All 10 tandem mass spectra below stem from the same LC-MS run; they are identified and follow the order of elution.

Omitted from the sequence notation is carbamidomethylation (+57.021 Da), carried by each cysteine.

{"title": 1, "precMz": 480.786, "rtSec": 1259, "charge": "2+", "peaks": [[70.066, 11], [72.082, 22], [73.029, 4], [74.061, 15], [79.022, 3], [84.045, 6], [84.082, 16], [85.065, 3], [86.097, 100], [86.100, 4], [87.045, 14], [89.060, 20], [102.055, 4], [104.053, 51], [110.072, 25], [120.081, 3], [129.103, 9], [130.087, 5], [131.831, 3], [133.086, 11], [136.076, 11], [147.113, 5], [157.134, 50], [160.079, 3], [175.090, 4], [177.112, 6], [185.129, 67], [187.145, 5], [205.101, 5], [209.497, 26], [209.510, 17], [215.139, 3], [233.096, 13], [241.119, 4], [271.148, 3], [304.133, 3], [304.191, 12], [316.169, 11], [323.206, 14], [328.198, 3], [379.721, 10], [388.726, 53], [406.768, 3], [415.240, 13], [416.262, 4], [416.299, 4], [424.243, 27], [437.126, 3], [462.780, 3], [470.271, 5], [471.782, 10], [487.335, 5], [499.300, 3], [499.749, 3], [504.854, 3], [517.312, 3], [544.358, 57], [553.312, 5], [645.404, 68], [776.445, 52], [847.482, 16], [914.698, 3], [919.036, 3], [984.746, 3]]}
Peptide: LAMTGAIRK (confidence 99%)
Intensity explained: 71%
Fragment ions:
  74.061 immonium T
  84.082 immonium K-NH3
  86.097 immonium L/I
  104.053 immonium M
  129.103 y1-H2O
  130.087 y1-NH3
  147.113 y1
  157.134 a2
  185.129 b2
  205.101 int MT-CO
  233.096 int MT
  304.133 int AMT
  316.169 b3
  323.206 y6++
  379.721 y7-H2O++
  388.726 y7++
  415.240 y8-H2O++
  416.299 y3
  424.243 y8++
  471.782 p-H2O++
  487.335 y4
  544.358 y5
  645.404 y6
  776.445 y7
  847.482 y8

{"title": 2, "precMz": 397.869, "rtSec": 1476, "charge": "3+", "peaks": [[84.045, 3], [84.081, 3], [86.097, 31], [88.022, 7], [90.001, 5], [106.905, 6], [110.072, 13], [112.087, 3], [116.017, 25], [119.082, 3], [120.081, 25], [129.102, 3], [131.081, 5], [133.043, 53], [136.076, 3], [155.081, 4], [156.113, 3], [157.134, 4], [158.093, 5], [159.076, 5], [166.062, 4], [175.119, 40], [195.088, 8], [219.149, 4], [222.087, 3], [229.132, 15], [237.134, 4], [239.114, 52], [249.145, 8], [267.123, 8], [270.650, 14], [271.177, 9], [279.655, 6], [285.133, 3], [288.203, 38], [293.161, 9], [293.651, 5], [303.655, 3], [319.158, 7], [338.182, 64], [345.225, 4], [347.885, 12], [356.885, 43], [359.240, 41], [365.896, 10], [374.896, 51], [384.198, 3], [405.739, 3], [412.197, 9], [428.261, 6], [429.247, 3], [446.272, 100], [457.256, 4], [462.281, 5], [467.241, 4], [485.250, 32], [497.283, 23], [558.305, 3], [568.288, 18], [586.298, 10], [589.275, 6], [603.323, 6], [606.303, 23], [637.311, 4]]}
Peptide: THVFTCSALR (confidence 99%)
Intensity explained: 64% | Protein's organism: Cupriavidus necator
Fragment ions:
  86.097 immonium L/I
  110.072 immonium H
  112.087 immonium R-NH3
  120.081 immonium F
  131.081 int SA-CO
  133.043 immonium C(cam)
  158.093 y1-NH3
  159.076 int SA
  175.119 y1
  237.134 int HV
  239.114 b2
  271.177 y2-NH3
  288.203 y2
  293.651 b5++
  303.655 y5++
  338.182 b3
  359.240 y3
  428.261 y4-H2O
  429.247 y4-NH3
  446.272 y4
  457.256 a4
  467.241 b4-H2O
  485.250 b4
  558.305 a5
  568.288 b5-H2O
  586.298 b5
  589.275 y5-NH3
  606.303 y5

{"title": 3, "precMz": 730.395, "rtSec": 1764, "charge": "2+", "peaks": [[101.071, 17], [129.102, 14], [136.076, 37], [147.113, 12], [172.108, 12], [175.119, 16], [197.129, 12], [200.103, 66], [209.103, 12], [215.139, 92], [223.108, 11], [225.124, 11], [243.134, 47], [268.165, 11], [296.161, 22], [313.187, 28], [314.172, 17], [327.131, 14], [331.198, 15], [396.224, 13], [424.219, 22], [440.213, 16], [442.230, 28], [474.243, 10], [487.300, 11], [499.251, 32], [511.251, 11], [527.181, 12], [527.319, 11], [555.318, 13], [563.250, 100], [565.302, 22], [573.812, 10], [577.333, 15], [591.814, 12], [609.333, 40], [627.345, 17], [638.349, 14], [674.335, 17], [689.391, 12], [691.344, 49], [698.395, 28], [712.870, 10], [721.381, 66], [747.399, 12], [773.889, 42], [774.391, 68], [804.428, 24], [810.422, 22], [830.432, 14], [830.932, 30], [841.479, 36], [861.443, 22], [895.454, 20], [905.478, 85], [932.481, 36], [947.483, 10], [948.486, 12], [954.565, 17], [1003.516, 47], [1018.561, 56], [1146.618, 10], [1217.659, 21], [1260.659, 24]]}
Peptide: EIAQLTIKPGM(ox)DK (confidence 95%)
Intensity explained: 59% | Protein's organism: Cupriavidus necator
Fragment ions:
  101.071 immonium Q
  129.102 y1-H2O
  147.113 y1
  172.108 int AQ-CO
  200.103 int AQ
  215.139 a2
  225.124 b2-H2O
  243.134 b2
  296.161 b3-H2O
  313.187 int IAQ
  314.172 b3
  424.219 b4-H2O
  442.230 b4
  499.251 y5-CH4SO
  527.319 a5
  555.318 b5
  563.250 y5
  565.302 y10-NH3++
  573.812 y10++
  577.333 y11-CH4SO++
  609.333 y11++
  627.345 y6-CH4SO
  638.349 b6-H2O
  691.344 y6
  698.395 p-CH4SO++
  804.428 y7
  841.479 y8-CH4SO
  905.478 y8
  954.565 y9-CH4SO
  1018.561 y9
  1146.618 y10
  1217.659 y11
Probable second peptide in the scan: YSM(ox)EISLEQAAHGHEAQIR (3+), giving y1 175.119, y4 487.300, b4 527.181, y7 810.422, y8 947.483

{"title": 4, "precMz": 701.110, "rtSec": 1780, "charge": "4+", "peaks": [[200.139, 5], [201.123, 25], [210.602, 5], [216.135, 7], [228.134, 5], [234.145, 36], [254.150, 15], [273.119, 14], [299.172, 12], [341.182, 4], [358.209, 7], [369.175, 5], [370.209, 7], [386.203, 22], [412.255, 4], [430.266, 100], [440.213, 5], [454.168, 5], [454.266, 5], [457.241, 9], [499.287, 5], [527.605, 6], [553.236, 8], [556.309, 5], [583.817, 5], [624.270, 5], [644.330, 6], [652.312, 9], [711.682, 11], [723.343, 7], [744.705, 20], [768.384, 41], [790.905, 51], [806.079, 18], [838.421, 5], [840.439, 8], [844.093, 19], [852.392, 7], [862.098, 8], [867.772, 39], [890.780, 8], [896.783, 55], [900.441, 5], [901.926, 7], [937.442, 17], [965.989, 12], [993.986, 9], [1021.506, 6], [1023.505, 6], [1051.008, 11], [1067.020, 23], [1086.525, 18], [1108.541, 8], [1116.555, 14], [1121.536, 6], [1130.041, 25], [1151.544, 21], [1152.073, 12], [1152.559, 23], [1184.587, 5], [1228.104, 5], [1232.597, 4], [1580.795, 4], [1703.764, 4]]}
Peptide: ISANLAVSDHNVPTTDRSHGIADPVSK (confidence 99%)
Intensity explained: 70% | Protein's organism: Cupriavidus necator
Fragment ions:
  200.139 int NL-CO
  201.123 b2
  216.135 y2-H2O
  228.134 int NL
  234.145 y2
  254.150 b3-H2O
  273.119 int SAN
  299.172 int ANL
  358.209 a4
  369.175 b4-NH3
  370.209 int ANLA
  386.203 b4
  412.255 y4-H2O
  430.266 y4
  454.168 int SDHN
  499.287 b5
  527.605 y15+++
  583.817 y11++
  644.330 y18+++
  711.682 y20+++
  744.705 y21+++
  768.384 y22+++
  790.905 y15++
  806.079 y23+++
  840.439 y16++
  844.093 y24+++
  867.772 y25+++
  896.783 y26+++
  965.989 y18++
  1023.505 y19++
  1067.020 y20++
  1116.555 y21++
  1152.073 y22++
  1580.795 y15

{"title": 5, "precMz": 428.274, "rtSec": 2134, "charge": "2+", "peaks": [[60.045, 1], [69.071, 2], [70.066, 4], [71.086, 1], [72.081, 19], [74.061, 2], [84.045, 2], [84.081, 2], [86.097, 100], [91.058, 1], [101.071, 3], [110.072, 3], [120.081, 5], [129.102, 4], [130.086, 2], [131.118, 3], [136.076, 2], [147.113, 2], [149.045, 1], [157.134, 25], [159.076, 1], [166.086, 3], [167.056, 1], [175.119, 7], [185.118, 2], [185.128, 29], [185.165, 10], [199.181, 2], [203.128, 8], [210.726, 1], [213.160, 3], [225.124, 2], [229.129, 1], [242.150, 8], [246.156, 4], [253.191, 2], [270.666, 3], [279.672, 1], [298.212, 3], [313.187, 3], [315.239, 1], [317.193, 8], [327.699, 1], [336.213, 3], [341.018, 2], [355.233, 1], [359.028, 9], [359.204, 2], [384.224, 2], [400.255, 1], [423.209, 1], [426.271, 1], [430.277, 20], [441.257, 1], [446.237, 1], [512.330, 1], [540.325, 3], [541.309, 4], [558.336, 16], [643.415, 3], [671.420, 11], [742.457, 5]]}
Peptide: IALQLAAR (confidence 99%)
Intensity explained: 69% | Protein's organism: Cupriavidus necator
Fragment ions:
  84.045 immonium Q-NH3
  86.097 immonium L/I
  101.071 immonium Q
  157.134 a2
  175.119 y1
  185.128 b2
  229.129 y2-NH3
  242.150 int LQ
  246.156 y2
  279.672 y5++
  298.212 b3
  313.187 int ALQ
  317.193 y3
  327.699 y6-NH3++
  336.213 y6++
  355.233 int LQL
  384.224 int QLAA
  426.271 b4
  430.277 y4
  541.309 y5-NH3
  558.336 y5
  671.420 y6
  742.457 y7

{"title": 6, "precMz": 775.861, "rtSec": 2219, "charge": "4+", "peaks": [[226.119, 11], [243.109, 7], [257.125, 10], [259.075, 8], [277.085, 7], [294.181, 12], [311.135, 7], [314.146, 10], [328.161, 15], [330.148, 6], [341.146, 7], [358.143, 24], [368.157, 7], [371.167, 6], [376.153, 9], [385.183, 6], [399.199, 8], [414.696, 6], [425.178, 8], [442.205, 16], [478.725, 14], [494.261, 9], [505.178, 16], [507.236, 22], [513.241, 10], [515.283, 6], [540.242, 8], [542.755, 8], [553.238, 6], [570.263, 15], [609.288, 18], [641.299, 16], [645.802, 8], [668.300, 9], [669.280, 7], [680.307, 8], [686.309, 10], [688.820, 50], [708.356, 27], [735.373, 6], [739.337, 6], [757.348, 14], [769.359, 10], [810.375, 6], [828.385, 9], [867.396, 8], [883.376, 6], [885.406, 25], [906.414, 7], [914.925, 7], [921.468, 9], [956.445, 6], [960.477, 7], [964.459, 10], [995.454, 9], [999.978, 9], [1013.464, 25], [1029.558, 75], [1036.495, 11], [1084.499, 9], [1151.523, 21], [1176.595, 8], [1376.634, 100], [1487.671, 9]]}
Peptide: AGEGATAGAAAGAGAAGGQQAQPQDDNVVDAEFK (confidence 90%)
Intensity explained: 58% | Protein's organism: Cupriavidus necator
Fragment ions:
  226.119 int QP
  243.109 int GGQ
  257.125 int QQ
  294.181 y2
  314.146 int GQQ
  328.161 int QQA
  341.146 int PQD
  368.157 b5-H2O
  371.167 int GGQQ
  385.183 int GQQA
  494.261 y4
  540.242 b7-H2O
  609.288 y5
  668.300 b9-H2O
  669.280 int PQDDNV
  680.307 y12-NH3++
  686.309 b9
  688.820 y12++
  708.356 y6
  739.337 b10-H2O
  757.348 b10
  810.375 b11-H2O
  828.385 b11
  867.396 b12-H2O
  885.406 b12
  921.468 y8
  956.445 b13
  995.454 b14-H2O
  1013.464 b14
  1036.495 y9
  1084.499 b15
  1151.523 y10
  1376.634 y12
  1487.671 y13-NH3

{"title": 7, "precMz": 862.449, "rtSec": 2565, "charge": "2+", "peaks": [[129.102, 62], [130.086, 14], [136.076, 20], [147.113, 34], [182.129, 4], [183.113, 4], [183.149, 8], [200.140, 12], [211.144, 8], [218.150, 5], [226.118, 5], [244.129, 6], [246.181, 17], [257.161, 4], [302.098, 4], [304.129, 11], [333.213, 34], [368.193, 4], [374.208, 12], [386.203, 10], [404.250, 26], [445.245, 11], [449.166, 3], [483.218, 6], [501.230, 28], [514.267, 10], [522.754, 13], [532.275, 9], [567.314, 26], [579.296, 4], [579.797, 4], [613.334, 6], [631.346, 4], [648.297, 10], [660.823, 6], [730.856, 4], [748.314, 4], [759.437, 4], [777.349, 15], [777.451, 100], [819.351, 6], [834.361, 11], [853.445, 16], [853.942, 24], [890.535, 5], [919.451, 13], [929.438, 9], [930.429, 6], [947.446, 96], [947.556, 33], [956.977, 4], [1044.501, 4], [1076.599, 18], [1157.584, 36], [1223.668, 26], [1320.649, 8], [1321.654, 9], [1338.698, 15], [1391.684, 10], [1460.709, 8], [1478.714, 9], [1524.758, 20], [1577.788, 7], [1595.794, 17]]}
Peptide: KAGEDFEGIPIYASVK (confidence 99%)
Intensity explained: 94% | Protein's organism: Cupriavidus necator
Fragment ions:
  129.102 y1-H2O
  130.086 y1-NH3
  136.076 immonium Y
  147.113 y1
  182.129 b2-H2O
  183.113 b2-NH3
  183.149 int IP-CO
  200.140 b2
  211.144 int IP
  246.181 y2
  257.161 b3
  302.098 int GED
  333.213 y3
  368.193 b4-H2O
  374.208 int PIY
  386.203 b4
  404.250 y4
  445.245 int PIYA
  449.166 int GEDF
  483.218 b5-H2O
  501.230 b5
  522.754 b10++
  532.275 int PIYAS
  567.314 y5
  579.296 b11++
  579.797 b11++ isotope
  631.346 int PIYASV
  648.297 b6
  660.823 b12++
  730.856 b14-H2O++
  759.437 y7-H2O
  777.349 b7
  777.451 y7
  834.361 b8
  853.445 p-H2O++
  853.942 p-NH3++
  890.535 y8
  919.451 a9
  929.438 b9-H2O
  930.429 b9-NH3
  947.446 b9
  947.556 y9
  1044.501 b10
  1076.599 y10
  1157.584 b11
  1223.668 y11
  1320.649 b12
  1321.654 b12 isotope
  1338.698 y12
  1391.684 b13
  1460.709 b14-H2O
  1478.714 b14
  1524.758 y14
  1577.788 b15
  1595.794 y15

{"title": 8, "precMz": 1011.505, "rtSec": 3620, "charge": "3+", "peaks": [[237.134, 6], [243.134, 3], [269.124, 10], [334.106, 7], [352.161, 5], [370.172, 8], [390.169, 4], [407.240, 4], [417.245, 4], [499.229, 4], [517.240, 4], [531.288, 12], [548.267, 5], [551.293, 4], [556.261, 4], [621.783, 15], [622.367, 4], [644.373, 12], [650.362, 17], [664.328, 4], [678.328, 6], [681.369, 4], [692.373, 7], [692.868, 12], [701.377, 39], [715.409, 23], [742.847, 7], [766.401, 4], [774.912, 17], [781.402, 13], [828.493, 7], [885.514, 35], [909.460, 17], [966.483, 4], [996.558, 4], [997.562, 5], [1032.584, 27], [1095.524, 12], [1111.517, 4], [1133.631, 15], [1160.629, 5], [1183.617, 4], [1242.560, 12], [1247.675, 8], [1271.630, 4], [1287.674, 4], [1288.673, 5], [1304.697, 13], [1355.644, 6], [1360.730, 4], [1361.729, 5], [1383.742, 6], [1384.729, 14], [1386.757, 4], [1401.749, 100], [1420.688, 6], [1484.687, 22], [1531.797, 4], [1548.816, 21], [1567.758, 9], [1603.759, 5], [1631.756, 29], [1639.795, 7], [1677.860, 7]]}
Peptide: VHGLSGVMQGEM(ox)LEFPGNTFGLALNLER (confidence 99%)
Intensity explained: 91% | Protein's organism: Cupriavidus necator
Fragment ions:
  237.134 b2
  243.134 int LE
  269.124 int PGN
  334.106 int GEM(ox)
  370.172 int PGNT
  390.169 int EM(ox)L
  407.240 b4
  417.245 y3
  517.240 int PGNTF
  531.288 y4
  548.267 b11++
  551.293 b6
  621.783 b12++
  622.367 a7
  644.373 y5
  650.362 b7
  678.328 b13++
  692.373 y13-H2O++
  692.868 y13-NH3++
  701.377 y13++
  715.409 y6
  742.847 b14++
  766.401 y14-NH3++
  774.912 y14++
  781.402 b8
  828.493 y7
  885.514 y8
  909.460 b9
  966.483 b10
  1032.584 y9
  1095.524 b11
  1133.631 y10
  1242.560 b12
  1247.675 y11
  1287.674 y12-NH3
  1288.673 y12-NH3 isotope
  1304.697 y12
  1355.644 b13
  1383.742 y13-H2O
  1384.729 y13-NH3
  1401.749 y13
  1420.688 b27-H2O++
  1484.687 b14
  1531.797 y14-NH3
  1548.816 y14
  1567.758 b15-CH4SO
  1603.759 a15
  1631.756 b15
  1677.860 y15

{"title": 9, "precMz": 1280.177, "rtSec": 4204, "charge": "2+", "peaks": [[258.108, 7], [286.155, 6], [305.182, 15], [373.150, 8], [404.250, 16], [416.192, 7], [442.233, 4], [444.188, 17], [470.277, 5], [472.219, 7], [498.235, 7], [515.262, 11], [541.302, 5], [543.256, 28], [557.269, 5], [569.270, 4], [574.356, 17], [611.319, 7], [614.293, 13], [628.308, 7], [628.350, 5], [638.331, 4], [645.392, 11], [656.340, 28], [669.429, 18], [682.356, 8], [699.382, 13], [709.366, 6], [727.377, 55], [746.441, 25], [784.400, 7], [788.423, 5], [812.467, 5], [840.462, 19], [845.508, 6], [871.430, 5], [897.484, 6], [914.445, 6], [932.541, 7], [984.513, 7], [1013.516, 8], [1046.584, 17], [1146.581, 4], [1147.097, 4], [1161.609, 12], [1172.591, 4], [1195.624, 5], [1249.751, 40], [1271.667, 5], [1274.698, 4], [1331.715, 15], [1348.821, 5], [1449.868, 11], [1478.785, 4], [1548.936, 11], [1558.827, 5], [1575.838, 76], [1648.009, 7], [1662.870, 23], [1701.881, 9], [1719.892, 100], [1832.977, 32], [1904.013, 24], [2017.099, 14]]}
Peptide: AGEWVLAIGSPFGLDNSVTAGIVSAK (confidence 99%)
Intensity explained: 77% | Protein's organism: Cupriavidus necator
Fragment ions:
  258.108 b3
  286.155 int WV
  305.182 y3
  373.150 int GEW
  404.250 y4
  416.192 a4
  444.188 b4
  470.277 int WVLA
  472.219 int GEWV
  515.262 a5
  543.256 b5
  574.356 y6
  638.331 b6-H2O
  645.392 y7
  656.340 b6
  699.382 a7
  709.366 b7-H2O
  727.377 b7
  746.441 y8
  788.423 y16++
  812.467 a8
  840.462 b8
  845.508 y9
  897.484 b9
  932.541 y10
  984.513 b10
  1046.584 y11
  1161.609 y12
  1271.667 p-NH3++
  1274.698 y13
  1331.715 y14
  1478.785 y15
  1575.838 y16
  1662.870 y17
  1701.881 y18-H2O
  1719.892 y18
  1832.977 y19
  1904.013 y20
  2017.099 y21

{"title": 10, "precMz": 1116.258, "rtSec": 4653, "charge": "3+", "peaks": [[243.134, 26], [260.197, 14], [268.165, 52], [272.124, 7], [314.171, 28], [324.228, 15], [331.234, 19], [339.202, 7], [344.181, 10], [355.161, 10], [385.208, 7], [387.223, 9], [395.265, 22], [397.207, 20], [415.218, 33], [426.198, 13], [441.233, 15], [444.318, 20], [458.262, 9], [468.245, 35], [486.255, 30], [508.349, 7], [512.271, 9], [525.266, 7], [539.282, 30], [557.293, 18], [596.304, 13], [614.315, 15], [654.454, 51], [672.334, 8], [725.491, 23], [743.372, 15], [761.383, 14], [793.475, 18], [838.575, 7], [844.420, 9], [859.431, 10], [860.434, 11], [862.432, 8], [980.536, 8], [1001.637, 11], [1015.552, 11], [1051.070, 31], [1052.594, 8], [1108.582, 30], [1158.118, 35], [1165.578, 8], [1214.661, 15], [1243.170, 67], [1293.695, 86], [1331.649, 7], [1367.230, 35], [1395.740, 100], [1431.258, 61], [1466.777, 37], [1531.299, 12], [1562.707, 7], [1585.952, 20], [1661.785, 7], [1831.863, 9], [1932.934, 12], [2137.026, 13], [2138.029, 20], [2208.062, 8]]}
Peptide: ATLEAAGFTGLVDAAEEDWRLEYLAPILAIK (confidence 99%)
Intensity explained: 85% | Protein's organism: Cupriavidus necator
Fragment ions:
  243.134 int LE
  260.197 y2
  268.165 b3-H2O
  272.124 int EAA
  314.171 int LEA
  324.228 int PIL
  331.234 y3
  344.181 int TLE
  385.208 int LEAA
  387.223 a4
  395.265 int LAPI
  397.207 b4-H2O
  415.218 b4
  444.318 y4
  458.262 a5
  468.245 b5-H2O
  486.255 b5
  508.349 int PILAI
  539.282 b6-H2O
  557.293 b6
  596.304 b7-H2O
  614.315 b7
  654.454 y6
  725.491 y7
  743.372 b8-H2O
  761.383 b8
  793.475 y13++
  838.575 y8
  844.420 b9-H2O
  862.432 b9
  1001.637 y9
  1015.552 y17++
  1051.070 y18++
  1108.582 y19++
  1158.118 y20++
  1214.661 y21++
  1243.170 y22++
  1293.695 y23++
  1367.230 y24++
  1395.740 y25++
  1431.258 y26++
  1466.777 y27++
  1531.299 y28++
  1585.952 y13

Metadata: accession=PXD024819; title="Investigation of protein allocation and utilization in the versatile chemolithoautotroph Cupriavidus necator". The origin of the sample is Cupriavidus necator H16. Sample details: strain: H16 (DSM 428); genome: GCA_000009285.2; material: whole cells; setting: chemostat steady state; medium: minimal medium, ammonium limitation (fructose carbon source); dilution rate: 0.20 per hour. For digestion, trypsin was used. The instrument was Q Exactive HF, and the fragmentation method was HCD.